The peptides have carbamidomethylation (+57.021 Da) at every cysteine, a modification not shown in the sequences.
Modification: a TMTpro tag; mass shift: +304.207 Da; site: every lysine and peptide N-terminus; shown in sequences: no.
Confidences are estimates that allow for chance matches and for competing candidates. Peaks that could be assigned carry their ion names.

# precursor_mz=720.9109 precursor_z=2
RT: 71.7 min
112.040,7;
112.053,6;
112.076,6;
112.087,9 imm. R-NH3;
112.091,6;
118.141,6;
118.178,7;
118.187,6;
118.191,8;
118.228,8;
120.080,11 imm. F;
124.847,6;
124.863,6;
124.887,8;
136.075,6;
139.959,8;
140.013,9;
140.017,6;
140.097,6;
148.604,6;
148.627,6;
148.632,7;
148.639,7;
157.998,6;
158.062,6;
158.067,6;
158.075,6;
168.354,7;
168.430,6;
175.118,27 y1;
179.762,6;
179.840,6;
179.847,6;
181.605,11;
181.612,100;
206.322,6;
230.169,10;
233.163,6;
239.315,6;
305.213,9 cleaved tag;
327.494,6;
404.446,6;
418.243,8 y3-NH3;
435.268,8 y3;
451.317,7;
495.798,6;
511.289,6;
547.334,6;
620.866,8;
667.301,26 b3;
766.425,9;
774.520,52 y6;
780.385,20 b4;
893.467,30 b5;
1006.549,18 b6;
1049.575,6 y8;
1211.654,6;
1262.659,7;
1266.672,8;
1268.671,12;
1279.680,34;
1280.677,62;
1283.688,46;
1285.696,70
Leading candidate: SCDLLLFLR - very strong, 98%
Mods: only the fixed ones
Chemical formula: C59[13C]7H110N14[15N]2O17S
Monoisotopic mass: 1439.8131 Da
Backbone bonds with an ion: 6 of 8
Taxon: Homo sapiens
Neutral mass: 1439.807 Da
Order not fixed by the main ion series: C2-D3, F7-L8

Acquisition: The sample analysed here came from Homo sapiens. Experimental condition: material: Merkel cell carcinoma cells. Proteolytic enzyme: trypsin. Fragmentation: HCD; instrument: Orbitrap Eclipse.